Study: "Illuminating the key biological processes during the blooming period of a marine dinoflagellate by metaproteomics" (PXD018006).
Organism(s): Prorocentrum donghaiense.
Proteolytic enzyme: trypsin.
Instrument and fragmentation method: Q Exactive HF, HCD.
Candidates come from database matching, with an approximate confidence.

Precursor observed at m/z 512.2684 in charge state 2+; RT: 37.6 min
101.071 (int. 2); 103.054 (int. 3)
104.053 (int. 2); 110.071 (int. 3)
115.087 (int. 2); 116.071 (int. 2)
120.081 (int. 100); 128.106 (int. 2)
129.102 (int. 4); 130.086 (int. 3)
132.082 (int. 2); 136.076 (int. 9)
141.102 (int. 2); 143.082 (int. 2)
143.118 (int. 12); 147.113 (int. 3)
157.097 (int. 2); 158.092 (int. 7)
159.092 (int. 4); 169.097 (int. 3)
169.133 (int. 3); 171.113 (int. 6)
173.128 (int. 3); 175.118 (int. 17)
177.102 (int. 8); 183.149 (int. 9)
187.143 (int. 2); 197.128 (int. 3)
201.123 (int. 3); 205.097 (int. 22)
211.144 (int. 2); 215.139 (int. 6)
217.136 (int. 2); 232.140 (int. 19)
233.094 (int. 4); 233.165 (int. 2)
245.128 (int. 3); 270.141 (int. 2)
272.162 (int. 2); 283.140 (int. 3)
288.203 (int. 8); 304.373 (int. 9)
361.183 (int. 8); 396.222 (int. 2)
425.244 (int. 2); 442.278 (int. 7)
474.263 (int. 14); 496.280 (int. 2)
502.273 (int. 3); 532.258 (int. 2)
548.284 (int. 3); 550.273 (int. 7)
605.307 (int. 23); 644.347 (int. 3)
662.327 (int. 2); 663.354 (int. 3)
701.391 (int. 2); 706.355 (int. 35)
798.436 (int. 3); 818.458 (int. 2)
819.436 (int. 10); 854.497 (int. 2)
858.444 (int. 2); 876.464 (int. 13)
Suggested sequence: FGLTMIEGR (prob. 0.99)
Theoretical neutral mass: 1022.5219 Da
Matched intensity: 72%
Bond coverage: 8 of 8
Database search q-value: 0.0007
Protein: S1 motif domain-containing protein (PCOR1329_LOCUS15456, A0ABN9QXA7)
Protein positions: 321-329
Neutral mass: 1022.522 Da
Labelled peaks:
  104.05 immonium M
  120.08 immonium F
  143.12 int. GL-CO
  158.09 y1-NH3+
  171.11 int. GL
  175.12 y1+
  177.10 a2+
  187.14 int. LT-CO
  197.13 int. LT-H2O
  205.10 b2+
  215.14 int. LT
  232.14 y2+
  233.09 int. TM
  272.16 int. GLT
  361.18 y3+
  474.26 y4+
  532.26 b5-H2O+
  550.27 b5+
  605.31 y5+
  663.35 b6+
  706.36 y6+
  819.44 y7+
  858.44 y8-H2O+
  876.46 y8+